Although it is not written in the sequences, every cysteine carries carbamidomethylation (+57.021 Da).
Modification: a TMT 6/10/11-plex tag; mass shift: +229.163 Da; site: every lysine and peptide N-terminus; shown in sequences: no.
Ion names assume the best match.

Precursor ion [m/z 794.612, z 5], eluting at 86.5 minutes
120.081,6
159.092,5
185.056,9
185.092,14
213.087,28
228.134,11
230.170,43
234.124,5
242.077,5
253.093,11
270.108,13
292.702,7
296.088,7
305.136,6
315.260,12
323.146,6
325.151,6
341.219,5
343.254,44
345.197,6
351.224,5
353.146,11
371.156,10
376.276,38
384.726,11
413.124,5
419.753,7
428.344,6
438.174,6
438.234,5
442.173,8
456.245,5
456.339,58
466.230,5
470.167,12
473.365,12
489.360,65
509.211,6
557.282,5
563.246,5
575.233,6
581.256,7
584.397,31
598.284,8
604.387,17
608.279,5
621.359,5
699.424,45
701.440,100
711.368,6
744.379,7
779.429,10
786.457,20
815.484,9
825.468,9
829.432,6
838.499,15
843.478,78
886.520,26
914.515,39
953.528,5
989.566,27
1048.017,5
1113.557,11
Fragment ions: 120.081 F immonium | 185.092 internal PD-CO | 213.087 internal PD | 228.134 internal LN | 230.170 cleaved tag | 253.093 internal HD | 270.108 internal PDG | 315.260 a1 | 323.146 internal HGQ | 341.219 internal LNI | 343.254 b1 | 351.224 y4++ | 371.156 internal PDGT | 376.276 y1 | 413.124 internal CDH | 419.753 y5++ | 428.344 a2 | 438.174 internal GQHD | 456.339 b2 | 489.360 y2 | 557.282 y7++ | 584.397 b3 | 598.284 internal PDGTLN | 604.387 y3 | 699.424 b4 | 701.440 y4 | 744.379 y10++ | 786.457 b5 | 815.484 a6 | 825.468 b6-H2O | 829.432 y12++ | 838.499 y5 | 843.478 b6 | 886.520 a7 | 914.515 b7 | 953.528 y6 | 1048.017 y16++ | 1113.557 y7
Match: LLQDSGAPDGTLNIIHGQHDAVNFICDHPDIK (confident)
Chemical formula: C168[13C]8H276N46[15N]2O54S
Calculated mass: 3968.0256 Da
Backbone bonds with an ion: 17 of 31
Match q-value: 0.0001
From protein: Methylmalonate-semialdehyde/malonate-semialdehyde dehydrogenase [acylating], mitochondrial (Aldh6a1, Q9EQ20)
Protein positions: 224-255
Residues whose order the peaks leave open: P8-H16, G17-D20, A21-V22, N23-I25

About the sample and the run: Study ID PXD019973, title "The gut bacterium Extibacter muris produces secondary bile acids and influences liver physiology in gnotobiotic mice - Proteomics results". The sample material stems from Mus musculus. Liver lysed in urea/CHAPS buffer, desalted, TMT-10-plex labelled; nano-UPLC (C18, 150 min gradient) on Q Exactive HF; search against mouse UniProt in ProteomeDiscoverer 2.2. Sample details: material: liver. The peptides come from proteins digested with trypsin. Measurements were performed with Q Exactive HF as the instrument.